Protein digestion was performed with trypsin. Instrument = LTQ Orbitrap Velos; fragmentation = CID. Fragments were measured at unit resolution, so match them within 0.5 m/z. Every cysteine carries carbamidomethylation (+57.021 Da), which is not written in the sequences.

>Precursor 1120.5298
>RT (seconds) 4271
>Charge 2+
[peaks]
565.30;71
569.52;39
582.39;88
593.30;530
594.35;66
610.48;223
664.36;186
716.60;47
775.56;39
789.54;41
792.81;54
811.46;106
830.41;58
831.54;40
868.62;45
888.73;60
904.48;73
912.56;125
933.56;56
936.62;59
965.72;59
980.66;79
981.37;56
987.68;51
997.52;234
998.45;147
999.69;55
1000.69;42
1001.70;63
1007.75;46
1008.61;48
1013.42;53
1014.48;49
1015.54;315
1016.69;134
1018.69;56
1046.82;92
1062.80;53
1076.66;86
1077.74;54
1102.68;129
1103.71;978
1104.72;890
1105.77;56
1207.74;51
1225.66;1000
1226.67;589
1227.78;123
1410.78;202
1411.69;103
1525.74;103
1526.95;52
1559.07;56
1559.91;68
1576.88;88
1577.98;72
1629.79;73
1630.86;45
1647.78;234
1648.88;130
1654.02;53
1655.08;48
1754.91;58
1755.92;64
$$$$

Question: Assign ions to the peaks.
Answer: 593.30 = y(5), 664.36 = y(6) +A, 811.46 = y(7) +F, 912.56 = y(8) +T, 1013.42 = y(9) +T, 1225.66 = y(11) +PD, 1410.78 = y(13) +GQ, 1525.74 = y(14) +D, 1754.91 = y(16) +TQ, 830.41 = b(7), 1015.54 = b(9) +GQ, 1576.88 = b(14), 1647.78 = b(15) +A, 1207.74 = y(11)-H2O, 997.52 = b(9)-H2O, 1629.79 = b(15)-H2O, 987.68 = a(9), 594.35 = y(5) M+1, 831.54 = b(7) M+1, 1016.69 = b(9) M+1, 1226.67 = y(11) M+1, 1577.98 = b(14) M+1, 1648.88 = b(15) M+1, 1755.92 = y(16) M+1

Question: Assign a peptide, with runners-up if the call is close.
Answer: LLMQTQDGQPDTTFAPEGYK
Confidence: high

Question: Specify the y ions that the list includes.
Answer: y5, y6, y7, y8, y9, y11, y13, y14 and y16.

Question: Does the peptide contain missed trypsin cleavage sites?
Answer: No missed cleavages.

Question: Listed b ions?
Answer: b7, b9, b14 and b15.

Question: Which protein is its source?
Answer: Conserved domain protein (MXAN_5024, Q1D2E4), residues 325 to 344.